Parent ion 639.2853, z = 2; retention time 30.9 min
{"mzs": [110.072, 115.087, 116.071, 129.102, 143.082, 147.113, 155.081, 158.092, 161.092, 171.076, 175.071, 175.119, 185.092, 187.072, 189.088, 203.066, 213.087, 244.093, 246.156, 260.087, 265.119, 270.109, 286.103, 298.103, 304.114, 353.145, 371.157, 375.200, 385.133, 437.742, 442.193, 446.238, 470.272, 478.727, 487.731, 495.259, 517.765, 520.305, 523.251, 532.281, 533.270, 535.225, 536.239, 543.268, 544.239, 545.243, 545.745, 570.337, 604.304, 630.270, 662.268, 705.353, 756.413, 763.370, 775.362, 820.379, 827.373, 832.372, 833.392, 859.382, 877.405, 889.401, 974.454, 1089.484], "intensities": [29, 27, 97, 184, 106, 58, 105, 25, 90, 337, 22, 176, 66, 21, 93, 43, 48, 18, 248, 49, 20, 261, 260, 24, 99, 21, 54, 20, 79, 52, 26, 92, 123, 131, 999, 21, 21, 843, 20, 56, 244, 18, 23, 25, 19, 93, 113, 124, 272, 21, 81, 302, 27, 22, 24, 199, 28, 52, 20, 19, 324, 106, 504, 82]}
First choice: STDPGDTASAEAR (prob. 0.99)
Source protein: Zinc finger protein Aiolos (IKZF3, Q9UKT9); Protein positions: 230-242; Species: Homo sapiens
Peak assignments: y10^2 (487.731) | y10 (974.454) | b2-18 (171.076) | y9 (877.405) | y7 (705.353) | y6 (604.304) | internal DPG (270.109) | b3-18 (286.103) | y2 (246.156) | y5 (533.270) | y8 (820.379) | y1 (175.119) | y10-18^2 (478.727) | y11^2 13C (545.745) | internal PG (155.081) | b3 (304.114) | b2 (189.088) | y11^2 (545.243) | y4 (446.238) | a2 (161.092) | y11 (1089.484) | internal DPGD (385.133) | internal DP-28 (185.092) | internal TDPG (371.157) | internal DP (213.087) | internal PGDTA (442.193) | y1-17 (158.092) | y11-18^2 (536.239) | p-18^2 (630.270) | y3 (375.200) | y9-18 (859.382)

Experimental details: The sample was obtained from Homo sapiens. Fragmentation mode: HCD.